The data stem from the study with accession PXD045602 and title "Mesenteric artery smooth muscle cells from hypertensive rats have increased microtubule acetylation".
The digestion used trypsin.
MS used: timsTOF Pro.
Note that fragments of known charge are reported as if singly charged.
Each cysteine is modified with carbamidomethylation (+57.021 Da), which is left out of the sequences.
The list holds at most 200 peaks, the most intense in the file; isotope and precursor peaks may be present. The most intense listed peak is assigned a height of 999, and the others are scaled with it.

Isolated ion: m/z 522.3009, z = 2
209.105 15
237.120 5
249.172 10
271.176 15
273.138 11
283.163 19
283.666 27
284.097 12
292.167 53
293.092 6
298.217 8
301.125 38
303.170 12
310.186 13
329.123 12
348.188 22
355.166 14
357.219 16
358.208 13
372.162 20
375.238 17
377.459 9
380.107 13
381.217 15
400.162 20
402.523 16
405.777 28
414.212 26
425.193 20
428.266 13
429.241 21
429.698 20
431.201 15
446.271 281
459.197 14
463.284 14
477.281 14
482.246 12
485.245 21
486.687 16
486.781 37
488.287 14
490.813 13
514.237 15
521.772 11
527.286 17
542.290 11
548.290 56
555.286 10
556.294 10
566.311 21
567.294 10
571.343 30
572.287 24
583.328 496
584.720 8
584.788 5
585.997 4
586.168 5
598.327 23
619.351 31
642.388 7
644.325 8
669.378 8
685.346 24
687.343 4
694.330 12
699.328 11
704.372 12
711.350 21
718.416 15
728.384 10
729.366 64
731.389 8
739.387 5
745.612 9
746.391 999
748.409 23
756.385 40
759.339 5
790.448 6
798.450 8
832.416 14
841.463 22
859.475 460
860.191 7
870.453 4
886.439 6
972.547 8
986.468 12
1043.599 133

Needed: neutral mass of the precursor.
Take the m/z, subtract 1.00728, multiply what remains by 2, and you get 1042.587 Da.

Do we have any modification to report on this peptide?
Nope.

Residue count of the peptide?
Number of residues: 9.

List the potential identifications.
ALIYHASIR - 0.99

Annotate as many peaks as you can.
271.176: y2-NH3, 283.163: y5-H2O++, 292.167: y5++, 357.219: y3-H2O, 358.208: y3-NH3, 372.162: int(YHA), 414.212: int(IYH), 429.241: y4-NH3, 446.271: y4, 459.197: int(YHAS), 485.245: int(IYHA), 486.781: y8++, 583.328: y5, 598.327: b5, 728.384: y6-H2O, 729.366: y6-NH3, 746.391: y6, 841.463: y7-H2O, 859.475: y7, 1043.599: precursor

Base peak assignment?
mz=746.391; ion=y6; description=the last 6 residues (YHASIR), charge 1+

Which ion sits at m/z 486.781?
m/z 486.781 represents y8++, namely the last 8 residues (LIYHASIR), charge 2+.

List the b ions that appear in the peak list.
b5.